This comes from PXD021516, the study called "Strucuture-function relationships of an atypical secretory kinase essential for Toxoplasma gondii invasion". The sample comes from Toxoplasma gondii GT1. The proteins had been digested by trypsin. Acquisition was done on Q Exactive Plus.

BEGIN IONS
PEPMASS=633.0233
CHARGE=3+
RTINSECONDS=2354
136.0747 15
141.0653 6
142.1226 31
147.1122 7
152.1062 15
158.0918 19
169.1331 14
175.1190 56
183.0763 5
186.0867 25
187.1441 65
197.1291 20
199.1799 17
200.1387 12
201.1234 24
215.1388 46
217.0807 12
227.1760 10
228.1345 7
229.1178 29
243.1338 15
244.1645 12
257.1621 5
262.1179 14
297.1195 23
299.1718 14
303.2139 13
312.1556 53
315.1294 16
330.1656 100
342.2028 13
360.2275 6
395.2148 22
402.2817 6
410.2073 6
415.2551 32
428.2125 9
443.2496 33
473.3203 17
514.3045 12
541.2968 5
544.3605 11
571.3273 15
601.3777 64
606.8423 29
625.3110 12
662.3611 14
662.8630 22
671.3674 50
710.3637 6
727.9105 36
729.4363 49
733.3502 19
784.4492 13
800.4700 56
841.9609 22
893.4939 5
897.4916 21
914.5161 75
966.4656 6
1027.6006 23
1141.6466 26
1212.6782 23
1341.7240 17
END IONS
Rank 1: LTDLIEANLNAQGAAVKR
Chance of being right: 99%
Mods: none
Molecular formula: C81H141N25O27
Precursor error: +2.7 ppm
Bond coverage: 16 of 17
Protein: Phosphorylase family protein (TGGT1_310640, A0A125YRW3)
Measured neutral mass: 1896.048 Da
Order not shown by the fragments: L1-T2
Matched peaks: 175.12 = y1, 303.21 = y2, 402.28 = y3, 473.32 = y4, 544.36 = y5, 601.38 = y6, 729.44 = y7, 800.47 = y8, 914.52 = y9, 1027.60 = y10, 514.30 = y10^2+, 1141.65 = y11, 571.33 = y11^2+, 1212.68 = y12, 606.84 = y12^2+, 1341.72 = y13, 671.37 = y13^2+, 727.91 = y14^2+, 784.45 = y15^2+, 841.96 = y16^2+, 215.14 = b2, 330.17 = b3, 443.25 = b4, 158.09 = y1-NH3, 897.49 = y9-NH3, 662.36 = y13-H2O^2+, 197.13 = b2-H2O, 312.16 = b3-H2O, 187.14 = a2, 415.26 = a4, 186.09 = int AN, 199.18 = int LI-CO, 200.14 = int NL-CO, 201.12 = int DL-CO, 217.08 = int TD, 227.18 = int LI, 228.13 = int NL, 229.12 = int DL, 243.13 = int IE, 297.12 = int EAN-H2O, 299.17 = int ANL, 315.13 = int EAN, 342.20 = int DLI, 428.21 = int IEAN, 662.86 = y13-H2O^2+ iso1